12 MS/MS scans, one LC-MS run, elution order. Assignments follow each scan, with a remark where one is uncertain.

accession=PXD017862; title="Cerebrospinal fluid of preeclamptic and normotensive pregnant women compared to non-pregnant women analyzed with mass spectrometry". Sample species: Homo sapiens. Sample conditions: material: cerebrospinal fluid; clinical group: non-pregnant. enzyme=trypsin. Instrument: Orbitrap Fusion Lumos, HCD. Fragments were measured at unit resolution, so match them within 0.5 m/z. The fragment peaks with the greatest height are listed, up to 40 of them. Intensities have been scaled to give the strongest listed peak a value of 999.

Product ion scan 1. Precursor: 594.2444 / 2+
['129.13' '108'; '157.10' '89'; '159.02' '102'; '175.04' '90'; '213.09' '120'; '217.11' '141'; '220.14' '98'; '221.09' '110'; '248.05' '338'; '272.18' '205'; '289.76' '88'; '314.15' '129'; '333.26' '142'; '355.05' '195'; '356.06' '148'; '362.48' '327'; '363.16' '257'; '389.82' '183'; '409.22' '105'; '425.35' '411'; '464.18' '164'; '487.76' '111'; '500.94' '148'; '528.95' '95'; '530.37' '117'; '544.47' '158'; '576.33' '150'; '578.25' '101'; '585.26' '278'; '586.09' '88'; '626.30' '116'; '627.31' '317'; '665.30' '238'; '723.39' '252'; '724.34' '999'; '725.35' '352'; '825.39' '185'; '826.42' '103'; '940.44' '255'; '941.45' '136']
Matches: no peptide assigned

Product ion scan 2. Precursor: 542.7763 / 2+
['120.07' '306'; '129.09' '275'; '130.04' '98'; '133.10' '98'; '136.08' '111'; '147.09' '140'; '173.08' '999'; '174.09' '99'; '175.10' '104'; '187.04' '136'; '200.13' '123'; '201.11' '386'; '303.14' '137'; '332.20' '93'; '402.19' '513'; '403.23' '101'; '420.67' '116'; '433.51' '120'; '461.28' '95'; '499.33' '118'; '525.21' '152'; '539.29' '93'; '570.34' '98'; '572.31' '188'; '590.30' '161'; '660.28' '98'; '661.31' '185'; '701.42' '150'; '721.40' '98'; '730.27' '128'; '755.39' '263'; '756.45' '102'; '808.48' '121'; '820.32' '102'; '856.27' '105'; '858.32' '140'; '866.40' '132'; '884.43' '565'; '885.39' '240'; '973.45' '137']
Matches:
1. SLECLHPGTK | confident
Calculated mass: 1083.5383 Da
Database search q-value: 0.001
Protein: Complement factor I (CFI, P05156)
Fragment assignments: 147.09 is y1, 402.19 is y4, 539.29 is y5, 755.39 is y7, 884.43 is y8, 499.33 is y9++, 201.11 is b2, 129.09 is y1-H2O, 866.40 is y8-H2O, 173.08 is a2, 403.23 is y4 isotope, 756.45 is y7 isotope, 885.39 is y8 isotope

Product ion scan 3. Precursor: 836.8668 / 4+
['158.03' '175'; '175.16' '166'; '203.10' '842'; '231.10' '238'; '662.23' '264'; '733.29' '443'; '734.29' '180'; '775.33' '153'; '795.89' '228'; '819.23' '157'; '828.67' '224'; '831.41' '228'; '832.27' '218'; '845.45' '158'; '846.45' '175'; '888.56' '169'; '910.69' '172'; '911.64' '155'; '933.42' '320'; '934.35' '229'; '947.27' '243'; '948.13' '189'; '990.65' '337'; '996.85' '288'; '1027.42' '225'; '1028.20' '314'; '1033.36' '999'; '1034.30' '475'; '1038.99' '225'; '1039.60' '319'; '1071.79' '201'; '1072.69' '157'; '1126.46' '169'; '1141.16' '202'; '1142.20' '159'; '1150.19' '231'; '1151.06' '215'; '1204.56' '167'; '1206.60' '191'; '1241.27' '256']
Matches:
1. MVQEQC(cam)C(cam)HSQLEELHC(cam)ATGISLANEQ(deam)DR | possible
2. MVQEQC(cam)C(cam)HSQLEELHC(cam)ATGISLAN(deam)EQDR | unlikely
The peaks do not settle the modification site.
Protein: Fibulin-1 (FBLN1, P23142)
Fragment assignments for the leading candidate: 175.16 is y1, 662.23 is y5, 733.29 is y6, 846.45 is y7, 933.42 is y8, 1204.56 is y11, 910.69 is y23+++, 1038.99 is y26+++, 1071.79 is y27+++, 231.10 is b2, 1150.19 is b19++, 1206.60 is b20++, 158.03 is y1-NH3, 1141.16 is b19-H2O++, 1241.27 is b21-H2O++, 203.10 is a2, 734.29 is y6 isotope, 934.35 is y8 isotope

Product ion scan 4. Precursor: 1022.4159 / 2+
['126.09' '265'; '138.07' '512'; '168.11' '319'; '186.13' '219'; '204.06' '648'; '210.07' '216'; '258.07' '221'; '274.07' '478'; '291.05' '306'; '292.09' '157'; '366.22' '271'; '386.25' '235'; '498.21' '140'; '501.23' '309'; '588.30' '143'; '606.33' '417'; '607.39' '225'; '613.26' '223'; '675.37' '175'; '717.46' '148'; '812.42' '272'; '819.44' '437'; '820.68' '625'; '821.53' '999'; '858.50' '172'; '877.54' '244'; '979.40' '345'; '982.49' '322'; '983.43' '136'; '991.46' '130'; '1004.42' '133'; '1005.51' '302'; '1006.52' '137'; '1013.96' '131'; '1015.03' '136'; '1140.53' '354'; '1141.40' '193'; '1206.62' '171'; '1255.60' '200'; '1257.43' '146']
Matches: unknown

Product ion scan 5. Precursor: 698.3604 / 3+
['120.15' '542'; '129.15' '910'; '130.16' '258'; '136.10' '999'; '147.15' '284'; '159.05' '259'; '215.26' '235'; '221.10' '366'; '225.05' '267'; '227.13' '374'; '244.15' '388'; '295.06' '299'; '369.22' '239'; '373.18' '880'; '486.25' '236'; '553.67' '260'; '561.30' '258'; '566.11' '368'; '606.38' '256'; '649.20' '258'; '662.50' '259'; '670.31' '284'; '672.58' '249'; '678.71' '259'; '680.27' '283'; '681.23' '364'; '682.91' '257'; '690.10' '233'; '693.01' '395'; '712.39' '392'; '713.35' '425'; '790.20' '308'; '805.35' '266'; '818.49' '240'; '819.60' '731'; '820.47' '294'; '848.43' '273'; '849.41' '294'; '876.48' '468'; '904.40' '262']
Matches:
1. EFSSQVVSELSNIWPELK selected as M+1 | unlikely
2. VHGGHQMTIRVMNNSAALR selected as M+1 | unlikely
The evidence is split between these peptides.
Fragment assignments for the leading candidate: 147.15 is y1, 486.25 is y4, 672.58 is y5, 553.67 is b10++, 129.15 is y1-H2O, 561.30 is b5-H2O, 120.15 is F immonium, 159.05 is W immonium

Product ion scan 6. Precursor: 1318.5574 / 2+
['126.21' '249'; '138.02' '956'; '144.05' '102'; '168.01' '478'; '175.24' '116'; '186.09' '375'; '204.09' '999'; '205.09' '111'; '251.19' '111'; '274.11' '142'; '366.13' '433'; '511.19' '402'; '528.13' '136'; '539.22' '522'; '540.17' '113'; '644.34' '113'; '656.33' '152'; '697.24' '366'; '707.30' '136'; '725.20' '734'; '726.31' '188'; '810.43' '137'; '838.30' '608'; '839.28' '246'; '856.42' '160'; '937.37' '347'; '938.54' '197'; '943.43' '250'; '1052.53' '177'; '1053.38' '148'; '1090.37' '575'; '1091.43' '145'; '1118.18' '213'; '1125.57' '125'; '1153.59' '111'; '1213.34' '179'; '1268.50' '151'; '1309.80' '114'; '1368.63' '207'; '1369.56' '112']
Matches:
1. GNDDHWIVDTDYDTYAVQYSCR | confident
Calculated mass: 2635.0921 Da
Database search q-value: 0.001
Protein: Retinol-binding protein 4 (RBP4, P02753)
Fragment assignments: 175.24 is y1, 528.13 is y4, 656.33 is y5, 1090.37 is y9, 1368.63 is y11, 1118.18 is y18++, 539.22 is b5, 725.20 is b6, 838.30 is b7, 937.37 is b8, 1052.53 is b9, 1153.59 is b10, 1268.50 is b11, 707.30 is b6-H2O, 144.05 is a2, 697.24 is a6, 810.43 is a7, 1125.57 is a10, 511.19 is a5 or y4-NH3, 1309.80 is prec-H2O++, 540.17 is b5 isotope, 726.31 is b6 isotope, 839.28 is b7 isotope, 938.54 is b8 isotope, 1053.38 is b9 isotope, 1091.43 is y9 isotope, 1369.56 is y11 isotope

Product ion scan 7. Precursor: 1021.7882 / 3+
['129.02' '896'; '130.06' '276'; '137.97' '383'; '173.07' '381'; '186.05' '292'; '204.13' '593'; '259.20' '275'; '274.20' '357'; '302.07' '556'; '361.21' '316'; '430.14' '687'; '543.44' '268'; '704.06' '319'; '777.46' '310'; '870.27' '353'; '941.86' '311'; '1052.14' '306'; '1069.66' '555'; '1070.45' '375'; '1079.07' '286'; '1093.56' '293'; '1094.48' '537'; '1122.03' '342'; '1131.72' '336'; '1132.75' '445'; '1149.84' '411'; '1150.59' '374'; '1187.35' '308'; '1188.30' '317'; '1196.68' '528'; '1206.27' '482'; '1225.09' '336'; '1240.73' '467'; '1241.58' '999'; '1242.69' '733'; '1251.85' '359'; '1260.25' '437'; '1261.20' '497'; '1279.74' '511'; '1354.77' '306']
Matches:
1. DGEQIEQEEDDEKYIFSDDSSQ(deam)LTIK selected as M+1 | probable
Calculated mass: 3061.3411 Da
Protein: Neural cell adhesion molecule 1 (NCAM1, P13591)
Fragment assignments: 361.21 is y3, 777.46 is y7, 1094.48 is y10, 1241.58 is y11, 1354.77 is y12, 173.07 is b2, 302.07 is b3, 430.14 is b4, 129.02 is y1-H2O, 274.20 is a3, 543.44 is y14-H2O+++ or b5, 1242.69 is y11 isotope

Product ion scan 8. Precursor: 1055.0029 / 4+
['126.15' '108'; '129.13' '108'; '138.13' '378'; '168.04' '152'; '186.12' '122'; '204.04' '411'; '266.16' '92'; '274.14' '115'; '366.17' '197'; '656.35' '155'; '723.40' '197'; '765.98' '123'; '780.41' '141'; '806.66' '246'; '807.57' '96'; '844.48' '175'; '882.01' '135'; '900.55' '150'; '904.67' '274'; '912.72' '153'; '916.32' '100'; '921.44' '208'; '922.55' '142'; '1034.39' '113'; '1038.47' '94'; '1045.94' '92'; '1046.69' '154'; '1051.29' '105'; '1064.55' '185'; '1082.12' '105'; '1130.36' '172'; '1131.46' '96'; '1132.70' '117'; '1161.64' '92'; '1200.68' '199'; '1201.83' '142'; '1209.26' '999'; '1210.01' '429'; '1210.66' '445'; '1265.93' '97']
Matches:
1. TPFVTHPGYDTGN(deam)GIQLPGTSGQQPSVGQQMIFEEHGFR selected as M+1 | unlikely
2. TPFVTHPGYDTGNGIQLPGTSGQQPSVGQ(deam)QMIFEEHGFR selected as M+1 | unlikely
3. TPFVTHPGYDTGN(deam)GIQLPGTSGQQPSVGQQ(deam)MIFEEHGFR | unlikely
4. TPFVTHPGYDTGN(deam)GIQLPGTSGQQPSVGQ(deam)QMIFEEHGFR | unlikely
Fragment assignments for the leading candidate: 921.44 is y7, 1034.39 is y8, 1209.26 is y22++, 806.66 is y22+++, 1265.93 is y23++, 780.41 is b7, 723.40 is b14++, 900.55 is b17++, 922.55 is y7 isotope

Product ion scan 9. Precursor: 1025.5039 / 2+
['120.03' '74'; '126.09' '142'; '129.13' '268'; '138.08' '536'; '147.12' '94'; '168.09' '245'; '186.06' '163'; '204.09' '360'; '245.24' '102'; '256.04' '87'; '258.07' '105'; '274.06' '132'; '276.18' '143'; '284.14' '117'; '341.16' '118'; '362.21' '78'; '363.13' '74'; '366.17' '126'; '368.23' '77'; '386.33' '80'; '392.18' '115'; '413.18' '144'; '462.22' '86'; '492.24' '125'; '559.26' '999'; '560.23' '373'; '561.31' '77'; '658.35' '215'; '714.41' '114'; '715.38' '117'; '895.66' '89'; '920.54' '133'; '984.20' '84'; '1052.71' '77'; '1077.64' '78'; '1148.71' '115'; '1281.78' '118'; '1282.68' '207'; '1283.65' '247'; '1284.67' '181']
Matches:
1. LGQSLDCNAEVYVVPWEK | probable
Calculated mass: 2048.9877 Da
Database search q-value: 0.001
Protein: Kininogen-1 (KNG1, P01042)
Fragment assignments: 147.12 is y1, 276.18 is y2, 462.22 is y3, 559.26 is y4, 658.35 is y5, 920.54 is y7, 1148.71 is y9, 386.33 is b4, 129.13 is y1-H2O, 368.23 is b4-H2O, 560.23 is y4 isotope

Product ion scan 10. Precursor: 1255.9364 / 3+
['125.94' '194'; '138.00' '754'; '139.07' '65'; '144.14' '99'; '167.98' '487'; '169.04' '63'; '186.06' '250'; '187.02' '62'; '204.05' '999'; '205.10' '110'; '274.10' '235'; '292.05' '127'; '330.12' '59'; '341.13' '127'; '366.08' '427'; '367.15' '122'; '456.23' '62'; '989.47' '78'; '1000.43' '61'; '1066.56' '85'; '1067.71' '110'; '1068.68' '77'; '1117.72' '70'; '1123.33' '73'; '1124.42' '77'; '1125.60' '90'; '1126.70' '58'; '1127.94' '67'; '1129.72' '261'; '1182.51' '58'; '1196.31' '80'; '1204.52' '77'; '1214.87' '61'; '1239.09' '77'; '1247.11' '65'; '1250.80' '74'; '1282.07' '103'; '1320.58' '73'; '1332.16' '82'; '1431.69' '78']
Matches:
1. VSNGAGTMSVSLVADENPFAQGALKSEDC(cam)FILDHGK selected as M+1 | likely
2. VSN(deam)GAGTMSVSLVADENPFAQGALKSEDC(cam)FILDHGK | unlikely
Deamidation and a 13C precursor both add about 1 Da.
Fragment assignments for the leading candidate: 204.05 is y2, 341.13 is y3, 456.23 is y4, 989.47 is y8, 1320.58 is y11, 1124.42 is y20++, 1282.07 is y23++, 186.06 is y2-H2O, 330.12 is a4

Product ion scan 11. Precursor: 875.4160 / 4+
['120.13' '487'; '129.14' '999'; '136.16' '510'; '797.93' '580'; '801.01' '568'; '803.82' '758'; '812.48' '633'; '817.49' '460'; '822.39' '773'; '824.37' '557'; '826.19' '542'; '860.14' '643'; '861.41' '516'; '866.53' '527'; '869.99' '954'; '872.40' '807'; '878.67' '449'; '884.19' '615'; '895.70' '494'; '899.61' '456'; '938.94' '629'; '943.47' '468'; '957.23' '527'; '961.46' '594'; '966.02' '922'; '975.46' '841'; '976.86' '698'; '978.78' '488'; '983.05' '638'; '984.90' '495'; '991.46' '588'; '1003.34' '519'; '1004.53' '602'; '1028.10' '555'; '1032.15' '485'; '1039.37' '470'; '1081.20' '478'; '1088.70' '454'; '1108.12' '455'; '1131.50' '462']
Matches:
1. GAESAESADAAIMNNDPNFTETIDESKKEWLI selected as M+2 | unlikely
Fragment assignments: 975.46 is y16++, 1028.10 is y27+++, 129.14 is b2, 120.13 is F immonium

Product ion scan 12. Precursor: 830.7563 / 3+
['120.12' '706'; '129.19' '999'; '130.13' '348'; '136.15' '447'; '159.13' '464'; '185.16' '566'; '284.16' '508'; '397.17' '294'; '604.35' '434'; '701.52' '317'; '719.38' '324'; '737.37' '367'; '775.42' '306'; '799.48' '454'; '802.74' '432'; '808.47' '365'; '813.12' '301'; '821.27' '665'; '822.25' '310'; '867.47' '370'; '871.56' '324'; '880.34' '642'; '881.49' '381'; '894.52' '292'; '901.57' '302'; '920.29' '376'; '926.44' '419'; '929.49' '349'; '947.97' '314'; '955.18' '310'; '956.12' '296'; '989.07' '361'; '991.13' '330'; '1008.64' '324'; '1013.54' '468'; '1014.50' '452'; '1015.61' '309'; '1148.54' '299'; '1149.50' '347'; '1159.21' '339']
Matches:
1. QTGPILGNMWAIDNVYIGPSCLK | possible
Fragment assignments: 604.35 is y6, 880.34 is y8, 129.19 is y1-H2O, 894.52 is b9-H2O, 136.15 is Y immonium, 159.13 is W immonium, 881.49 is y8 isotope